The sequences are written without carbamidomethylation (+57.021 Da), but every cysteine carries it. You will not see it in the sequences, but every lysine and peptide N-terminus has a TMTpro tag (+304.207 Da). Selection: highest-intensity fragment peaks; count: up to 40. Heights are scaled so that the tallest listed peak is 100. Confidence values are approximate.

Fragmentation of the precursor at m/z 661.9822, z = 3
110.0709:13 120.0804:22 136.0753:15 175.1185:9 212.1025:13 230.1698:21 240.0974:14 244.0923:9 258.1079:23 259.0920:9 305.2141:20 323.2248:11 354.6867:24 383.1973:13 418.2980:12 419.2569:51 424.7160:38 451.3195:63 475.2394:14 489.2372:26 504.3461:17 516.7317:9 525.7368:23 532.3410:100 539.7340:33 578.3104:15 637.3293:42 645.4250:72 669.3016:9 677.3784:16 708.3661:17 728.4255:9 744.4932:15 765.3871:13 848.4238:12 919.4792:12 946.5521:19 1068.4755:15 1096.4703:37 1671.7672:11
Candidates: {"NILVSDMEMNEQQE": 0.90}
Molecular formula: C75[13C]7H135N19[15N]2O31S2
Theoretical neutral mass: 1982.9250 Da
Backbone bonds with an ion: 5 of 13
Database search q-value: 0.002
Precursor neutral mass: 1982.925 Da
Order not shown by the fragments: S5-D6, M7-E14
Peak identities: b1 419.2569, b2 532.3410, b3 645.4250, b4 744.4932, b6 946.5521, y2-H2O 258.1079, y2-NH3 259.0920, a2 504.3461, whole tag 305.2141

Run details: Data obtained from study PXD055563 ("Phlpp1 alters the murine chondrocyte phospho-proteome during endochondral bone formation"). In terms of species, the sample is from Mus musculus. The sample: material: chondrocytes; extract: total protein (unenriched); fraction: 06. The peptides result from digestion with trypsin. Which instrument? Orbitrap Fusion Lumos.